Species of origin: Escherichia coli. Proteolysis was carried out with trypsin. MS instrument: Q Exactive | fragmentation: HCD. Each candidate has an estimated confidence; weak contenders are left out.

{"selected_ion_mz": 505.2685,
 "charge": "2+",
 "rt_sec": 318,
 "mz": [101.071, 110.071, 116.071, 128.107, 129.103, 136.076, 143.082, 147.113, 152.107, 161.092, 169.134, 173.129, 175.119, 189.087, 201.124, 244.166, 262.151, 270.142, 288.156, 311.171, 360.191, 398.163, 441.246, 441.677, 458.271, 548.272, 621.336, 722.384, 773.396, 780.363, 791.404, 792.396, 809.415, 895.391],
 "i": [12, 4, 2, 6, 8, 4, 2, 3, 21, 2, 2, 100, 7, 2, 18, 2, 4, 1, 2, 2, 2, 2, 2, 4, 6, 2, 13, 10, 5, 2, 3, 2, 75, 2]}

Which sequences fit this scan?
TVSTYK[Crotonyl]SR (prob. 0.99)

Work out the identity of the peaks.
- a(2), 173.129
- y(6), 809.415
- b(2), 201.124
- y(4), 621.336
- y(5), 722.384
- y(1), 175.119
- y(3), 458.271
- imm. Y, 136.076
- y(2), 262.151
- y(6)-H2O, 791.404
- y(3)-NH3, 441.246
- y(6)-NH3, 792.396
- ST internal, 189.087
- ST-CO internal, 161.092
- YK[Crotonyl] internal, 360.191
- y(4)^2+, 311.171
- STYK[Crotonyl] internal, 548.272
- b(3), 288.156
- b(3)-H2O, 270.142

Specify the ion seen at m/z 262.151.
The m/z 262.151 peak is y(2), meaning the last 2 residues (SR), charge 1+.

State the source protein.
DNA-binding transcriptional activator EvgA (evgA, P0ACZ6), residues 174 to 181.